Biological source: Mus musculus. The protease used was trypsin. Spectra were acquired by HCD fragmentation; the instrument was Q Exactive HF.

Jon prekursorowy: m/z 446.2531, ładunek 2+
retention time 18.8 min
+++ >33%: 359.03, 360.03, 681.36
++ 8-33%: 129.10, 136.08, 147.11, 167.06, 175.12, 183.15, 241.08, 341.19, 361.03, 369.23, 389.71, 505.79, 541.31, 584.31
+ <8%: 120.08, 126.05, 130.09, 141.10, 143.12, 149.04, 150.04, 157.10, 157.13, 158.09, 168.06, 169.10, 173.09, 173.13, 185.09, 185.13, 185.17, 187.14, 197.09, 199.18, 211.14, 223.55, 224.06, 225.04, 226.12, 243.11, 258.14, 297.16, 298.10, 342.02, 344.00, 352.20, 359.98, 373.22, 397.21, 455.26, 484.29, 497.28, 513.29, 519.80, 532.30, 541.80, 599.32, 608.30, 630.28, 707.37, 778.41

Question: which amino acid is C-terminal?
The residue is arginine (R).

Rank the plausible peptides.
LPPSQPPR (high)

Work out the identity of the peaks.
y1: 175.12
y3: 369.23
y4: 497.28
y5: 584.31
y6: 681.36
y6²⁺: 341.19
y7²⁺: 389.71
b2: 211.14
y1-NH3: 158.09
y3-NH3: 352.20
a2: 183.15

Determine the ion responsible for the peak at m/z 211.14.
m/z 211.14 is b2: the first 2 residues (LP), charge 1+.

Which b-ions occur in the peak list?
b2.

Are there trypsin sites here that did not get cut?
There are none.